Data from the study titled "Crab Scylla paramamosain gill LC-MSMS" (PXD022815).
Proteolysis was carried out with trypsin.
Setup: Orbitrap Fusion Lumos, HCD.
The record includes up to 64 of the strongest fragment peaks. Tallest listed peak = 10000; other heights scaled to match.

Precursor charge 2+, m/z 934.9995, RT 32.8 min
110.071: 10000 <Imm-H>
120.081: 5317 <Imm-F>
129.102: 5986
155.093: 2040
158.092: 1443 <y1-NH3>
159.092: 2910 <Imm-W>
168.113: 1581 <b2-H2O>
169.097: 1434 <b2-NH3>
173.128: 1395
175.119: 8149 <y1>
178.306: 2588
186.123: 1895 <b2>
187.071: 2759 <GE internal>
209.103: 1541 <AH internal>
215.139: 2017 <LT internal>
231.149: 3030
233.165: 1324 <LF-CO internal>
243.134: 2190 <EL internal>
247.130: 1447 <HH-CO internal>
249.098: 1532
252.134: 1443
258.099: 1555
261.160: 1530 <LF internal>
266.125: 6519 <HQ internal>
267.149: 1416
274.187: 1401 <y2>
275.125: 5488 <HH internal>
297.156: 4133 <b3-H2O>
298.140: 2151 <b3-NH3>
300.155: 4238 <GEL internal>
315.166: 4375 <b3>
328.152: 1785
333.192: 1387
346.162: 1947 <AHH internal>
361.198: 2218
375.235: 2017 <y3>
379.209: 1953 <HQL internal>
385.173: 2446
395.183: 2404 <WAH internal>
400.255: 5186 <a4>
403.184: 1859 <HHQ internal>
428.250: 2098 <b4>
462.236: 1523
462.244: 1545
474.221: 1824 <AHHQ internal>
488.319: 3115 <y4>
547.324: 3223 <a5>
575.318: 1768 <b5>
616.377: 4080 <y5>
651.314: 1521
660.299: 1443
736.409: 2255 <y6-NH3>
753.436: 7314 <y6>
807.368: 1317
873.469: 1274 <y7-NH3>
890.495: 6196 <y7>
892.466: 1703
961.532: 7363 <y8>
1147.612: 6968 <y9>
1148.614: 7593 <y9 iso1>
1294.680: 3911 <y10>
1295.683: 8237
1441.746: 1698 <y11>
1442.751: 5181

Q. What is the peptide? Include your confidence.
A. KGELFFWAHHQLTVR (99%)

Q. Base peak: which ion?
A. The peak at m/z 110.071 is the ion Imm-H, which here means the immonium ion of histidine.

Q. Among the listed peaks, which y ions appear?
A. y1, y2, y3, y4, y5, y6, y7, y8, y9, y10 and y11.

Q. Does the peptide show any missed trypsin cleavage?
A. 1 left uncut: after K1.